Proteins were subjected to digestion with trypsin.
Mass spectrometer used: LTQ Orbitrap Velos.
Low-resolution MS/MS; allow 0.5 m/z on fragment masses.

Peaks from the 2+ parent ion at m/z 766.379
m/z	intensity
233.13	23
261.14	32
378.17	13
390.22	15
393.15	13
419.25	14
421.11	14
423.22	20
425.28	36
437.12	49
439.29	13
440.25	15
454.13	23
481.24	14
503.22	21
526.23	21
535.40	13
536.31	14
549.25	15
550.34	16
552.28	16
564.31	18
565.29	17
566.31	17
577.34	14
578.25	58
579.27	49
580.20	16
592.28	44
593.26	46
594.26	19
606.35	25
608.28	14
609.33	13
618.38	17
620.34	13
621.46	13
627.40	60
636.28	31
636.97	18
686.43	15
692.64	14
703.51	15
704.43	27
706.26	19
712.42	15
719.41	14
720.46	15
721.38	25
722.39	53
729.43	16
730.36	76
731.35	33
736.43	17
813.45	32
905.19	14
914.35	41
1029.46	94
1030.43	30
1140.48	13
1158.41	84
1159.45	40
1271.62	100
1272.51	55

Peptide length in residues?
12 residues.

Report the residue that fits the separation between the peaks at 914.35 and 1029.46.
Peak-to-peak difference 115.11; matches aspartate (D), residue mass 115.03.

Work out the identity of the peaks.
425.28 is y3 +FMK | 526.23 is y4 +T | 627.40 is y5 +T | 813.45 is y6 +W | 914.35 is y7 +T | 1029.46 is y8 +D | 1158.41 is y9 +E | 1271.62 is y10 +L | 636.28 is y10++ | 261.14 is b2 +FL | 503.22 is b4 +LE | 618.38 is b5 +D | 719.41 is b6 +T | 1140.48 is y9-H2O | 233.13 is a2 | 1030.43 is y8 M+1 | 1159.45 is y9 M+1 | 1272.51 is y10 M+1

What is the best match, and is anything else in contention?
- FLLEDTWTTFMK 0.99